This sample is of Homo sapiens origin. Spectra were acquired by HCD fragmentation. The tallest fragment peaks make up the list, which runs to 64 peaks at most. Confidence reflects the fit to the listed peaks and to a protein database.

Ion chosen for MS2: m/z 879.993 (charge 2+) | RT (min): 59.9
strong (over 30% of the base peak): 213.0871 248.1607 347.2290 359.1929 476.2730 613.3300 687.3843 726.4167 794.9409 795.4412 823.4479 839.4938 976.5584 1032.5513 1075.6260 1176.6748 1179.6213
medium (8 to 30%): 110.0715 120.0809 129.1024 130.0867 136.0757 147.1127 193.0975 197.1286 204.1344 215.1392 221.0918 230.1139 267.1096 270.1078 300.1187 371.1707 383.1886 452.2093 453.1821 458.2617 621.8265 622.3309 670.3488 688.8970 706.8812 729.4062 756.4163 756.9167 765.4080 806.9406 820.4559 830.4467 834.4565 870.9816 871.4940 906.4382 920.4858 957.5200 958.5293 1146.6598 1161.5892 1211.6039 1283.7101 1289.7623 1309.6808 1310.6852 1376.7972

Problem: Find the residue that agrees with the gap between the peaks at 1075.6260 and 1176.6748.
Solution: Measured gap 101.0488 versus residue mass 101.0477: a match to threonine (T).

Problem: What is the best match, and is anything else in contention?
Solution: {"LGPDSLTVHLIHEVTK": 0.99}

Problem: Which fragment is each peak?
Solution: 110.0715 [imm(H)], 129.1024 [y1-H2O], 130.0867 [y1-NH3], 147.1127 [y1], 197.1286 [LT-H2O internal], 213.0871 [PD internal], 215.1392 [LT internal], 248.1607 [y2], 267.1096 [HE internal], 270.1078 [GPD internal], 300.1187 [PDS internal], 347.2290 [y3], 383.1886 [b4], 452.2093 [b5-H2O], 458.2617 [y4-H2O], 476.2730 [y4], 613.3300 [y5], 688.8970 [y12++], 706.8812 [b13++], 726.4167 [y6], 756.4163 [b14++], 756.9167 [b14++ 13C], 765.4080 [b8-H2O], 794.9409 [y14++], 795.4412 [y14++ 13C], 806.9406 [b15++], 823.4479 [y15++], 839.4938 [y7], 870.9816 [precursor-H2O++], 920.4858 [b9], 976.5584 [y8], 1075.6260 [y9], 1146.6598 [b11], 1176.6748 [y10], 1283.7101 [b12], 1289.7623 [y11], 1376.7972 [y12]

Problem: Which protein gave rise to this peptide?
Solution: Neutral alpha-glucosidase AB (GANAB, Q14697), residues 69 to 84.